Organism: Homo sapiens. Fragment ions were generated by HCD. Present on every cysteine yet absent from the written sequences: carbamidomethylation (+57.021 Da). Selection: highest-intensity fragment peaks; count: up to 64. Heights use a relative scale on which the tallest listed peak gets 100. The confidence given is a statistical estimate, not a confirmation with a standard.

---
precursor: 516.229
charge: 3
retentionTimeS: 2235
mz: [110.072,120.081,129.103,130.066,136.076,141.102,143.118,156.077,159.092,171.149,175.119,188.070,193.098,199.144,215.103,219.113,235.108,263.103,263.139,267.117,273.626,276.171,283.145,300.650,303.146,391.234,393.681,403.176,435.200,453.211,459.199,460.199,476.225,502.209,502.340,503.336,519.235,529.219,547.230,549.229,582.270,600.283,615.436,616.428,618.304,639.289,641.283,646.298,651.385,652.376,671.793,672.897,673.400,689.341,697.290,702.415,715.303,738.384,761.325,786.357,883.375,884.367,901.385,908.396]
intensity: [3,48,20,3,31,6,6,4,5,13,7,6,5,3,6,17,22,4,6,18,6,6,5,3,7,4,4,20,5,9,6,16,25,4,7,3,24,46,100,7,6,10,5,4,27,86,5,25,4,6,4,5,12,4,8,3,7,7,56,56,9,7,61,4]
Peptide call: RMDGSVDFYRDW, confident, 99%
PTMs: none
Theoretical neutral mass: 1545.6671 Da
Explained intensity: 72%
Bonds covered: 8 of 11
From protein: Ficolin-1 (FCN1, O00602)
Residues: 161-172
Measured neutral mass: 1545.665 Da
Stretches of unproven order: R1-D3, R10-D11
Fragment matches:
120.08: imm(F)
136.08: imm(Y)
159.09: imm(W)
215.10: int VD
235.11: int DF-CO
263.10: int DF
393.68: y5(2+)
403.18: b3
435.20: int YRD
459.20: y3-NH3
460.20: b4
476.23: y3
519.24: a5
529.22: b5-H2O
547.23: b5
582.27: int DFYR
618.30: a6
639.29: y4
646.30: b6
671.79: b11(2+)
761.33: b7
786.36: y5
883.38: y6-H2O
901.39: y6
908.40: b8